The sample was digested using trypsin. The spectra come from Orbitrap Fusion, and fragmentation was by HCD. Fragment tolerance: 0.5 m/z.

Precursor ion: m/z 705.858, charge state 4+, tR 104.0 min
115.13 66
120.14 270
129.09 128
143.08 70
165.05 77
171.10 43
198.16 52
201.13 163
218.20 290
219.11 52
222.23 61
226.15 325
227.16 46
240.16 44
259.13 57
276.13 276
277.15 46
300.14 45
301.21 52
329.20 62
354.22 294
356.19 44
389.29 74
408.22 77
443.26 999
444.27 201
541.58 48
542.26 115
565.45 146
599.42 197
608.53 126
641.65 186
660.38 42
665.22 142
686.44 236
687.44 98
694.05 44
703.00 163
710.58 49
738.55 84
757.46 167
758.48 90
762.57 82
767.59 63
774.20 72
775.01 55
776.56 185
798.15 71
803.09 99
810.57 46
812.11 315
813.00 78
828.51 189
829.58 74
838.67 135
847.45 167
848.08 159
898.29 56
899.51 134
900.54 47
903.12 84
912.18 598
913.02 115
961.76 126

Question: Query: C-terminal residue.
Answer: That is alanine (A).

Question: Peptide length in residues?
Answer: Number of residues: 28.

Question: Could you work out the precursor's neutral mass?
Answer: That works out to 2819.403 Da: (m/z − 1.00728) × 4.

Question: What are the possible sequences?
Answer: FQLGEGIEKEASDFAAEVAAASGVPQKA, probability 0.99

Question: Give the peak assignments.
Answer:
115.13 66 n/a
120.14 270 imm. F
129.09 128 n/a
143.08 70 n/a
165.05 77 n/a
171.10 43 n/a
198.16 52 n/a
201.13 163 y2-NH3+
218.20 290 y2+
219.11 52 n/a
222.23 61 y4++
226.15 325 n/a
227.16 46 n/a
240.16 44 n/a
259.13 57 b2-NH3+
276.13 276 b2+
277.15 46 n/a
300.14 45 n/a
301.21 52 n/a
329.20 62 y3-NH3+
354.22 294 n/a
356.19 44 n/a
389.29 74 b3+
408.22 77 n/a
443.26 999 y4+
444.27 201 y4+ iso1
541.58 48 n/a
542.26 115 y5+
565.45 146 n/a
599.42 197 y6+
608.53 126 n/a
641.65 186 n/a
660.38 42 n/a
665.22 142 n/a
686.44 236 y7+
687.44 98 y7+ iso1
694.05 44 n/a
703.00 163 b13++
710.58 49 n/a
738.55 84 n/a
757.46 167 y8+
758.48 90 y8+ iso1
762.57 82 n/a
767.59 63 n/a
774.20 72 n/a
775.01 55 n/a
776.56 185 b14++
798.15 71 n/a
803.09 99 b15-H2O++
810.57 46 n/a
812.11 315 b15++
813.00 78 n/a
828.51 189 y9+
829.58 74 y9+ iso1
838.67 135 b16-H2O++
847.45 167 b16++
848.08 159 n/a
898.29 56 n/a
899.51 134 y10+
900.54 47 y10+ iso1
903.12 84 b17-H2O++
912.18 598 b17++
913.02 115 n/a
961.76 126 b18++